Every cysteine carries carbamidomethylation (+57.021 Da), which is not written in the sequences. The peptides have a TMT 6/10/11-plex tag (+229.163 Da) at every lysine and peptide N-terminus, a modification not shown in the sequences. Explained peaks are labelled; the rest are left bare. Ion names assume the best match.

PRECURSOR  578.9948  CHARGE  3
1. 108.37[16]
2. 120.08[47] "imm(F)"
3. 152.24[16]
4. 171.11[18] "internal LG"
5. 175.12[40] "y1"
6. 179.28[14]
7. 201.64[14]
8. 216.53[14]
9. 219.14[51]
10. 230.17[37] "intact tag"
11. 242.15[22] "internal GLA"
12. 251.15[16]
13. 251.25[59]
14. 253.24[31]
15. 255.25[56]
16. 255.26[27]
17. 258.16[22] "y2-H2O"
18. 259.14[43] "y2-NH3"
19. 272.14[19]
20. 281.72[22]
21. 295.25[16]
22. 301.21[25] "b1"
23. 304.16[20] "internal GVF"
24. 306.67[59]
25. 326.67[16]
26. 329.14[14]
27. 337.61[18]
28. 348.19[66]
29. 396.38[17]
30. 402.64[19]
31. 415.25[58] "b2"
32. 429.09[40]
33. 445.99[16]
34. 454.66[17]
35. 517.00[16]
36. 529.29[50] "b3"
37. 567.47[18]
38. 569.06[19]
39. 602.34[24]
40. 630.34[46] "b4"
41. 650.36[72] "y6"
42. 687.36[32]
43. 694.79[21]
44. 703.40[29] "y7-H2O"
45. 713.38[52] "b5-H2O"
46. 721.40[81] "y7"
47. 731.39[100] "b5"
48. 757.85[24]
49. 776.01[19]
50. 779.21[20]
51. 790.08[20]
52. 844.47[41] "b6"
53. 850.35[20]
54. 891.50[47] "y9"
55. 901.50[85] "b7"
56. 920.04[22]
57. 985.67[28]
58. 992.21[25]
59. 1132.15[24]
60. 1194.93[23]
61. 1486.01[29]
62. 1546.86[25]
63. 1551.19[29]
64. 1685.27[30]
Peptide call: ANNTTLGLAAGVFTR
Confidence: 99%
Elemental formula: C73[13C]4H128N21[15N]O23
Bonds covered: 10 of 14
Taxon: Cyprinodon variegatus
Observed mass: 1733.963 Da
Order not shown by the fragments: A10-T14

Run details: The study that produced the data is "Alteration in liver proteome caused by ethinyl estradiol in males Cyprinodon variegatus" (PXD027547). Sample species: Cyprinodon variegatus. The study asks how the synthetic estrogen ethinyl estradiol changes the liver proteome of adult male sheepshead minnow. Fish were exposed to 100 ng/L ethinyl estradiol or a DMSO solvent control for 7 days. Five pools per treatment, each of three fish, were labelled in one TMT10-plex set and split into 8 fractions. Sample conditions: run type: fraction series; material: liver; sex: male; TMT mix: 5 ethinyl estradiol 100 ng/L pools and 5 solvent control (DMSO) pools; time: 7 days exposure. Digestion of the proteins employed trypsin. The spectra were recorded on LTQ Orbitrap Elite.